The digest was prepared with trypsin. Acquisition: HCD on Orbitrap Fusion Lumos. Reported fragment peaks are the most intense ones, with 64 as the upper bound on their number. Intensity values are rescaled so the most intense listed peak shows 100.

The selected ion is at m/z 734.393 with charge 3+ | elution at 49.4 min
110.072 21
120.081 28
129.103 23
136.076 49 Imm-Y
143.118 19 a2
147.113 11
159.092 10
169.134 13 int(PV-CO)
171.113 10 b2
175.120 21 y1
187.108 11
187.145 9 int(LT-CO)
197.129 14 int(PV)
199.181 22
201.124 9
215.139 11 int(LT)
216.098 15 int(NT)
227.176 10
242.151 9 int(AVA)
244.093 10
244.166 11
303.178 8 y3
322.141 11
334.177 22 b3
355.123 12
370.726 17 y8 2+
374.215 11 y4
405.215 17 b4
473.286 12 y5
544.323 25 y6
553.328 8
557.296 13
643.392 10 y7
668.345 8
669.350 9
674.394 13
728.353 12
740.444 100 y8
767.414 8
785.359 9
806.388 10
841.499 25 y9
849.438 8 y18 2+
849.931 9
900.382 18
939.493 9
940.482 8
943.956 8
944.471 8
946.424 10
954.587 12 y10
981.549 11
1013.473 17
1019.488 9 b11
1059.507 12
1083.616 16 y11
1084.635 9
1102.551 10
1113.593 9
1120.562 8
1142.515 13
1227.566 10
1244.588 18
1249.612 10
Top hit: GIYAVGDNTGAVELTPVAVAAGR (confidence 0.99)
Chemical formula: C96H157N27O32 | Monoisotopic mass: 2200.1488 Da | Intensity explained: 49%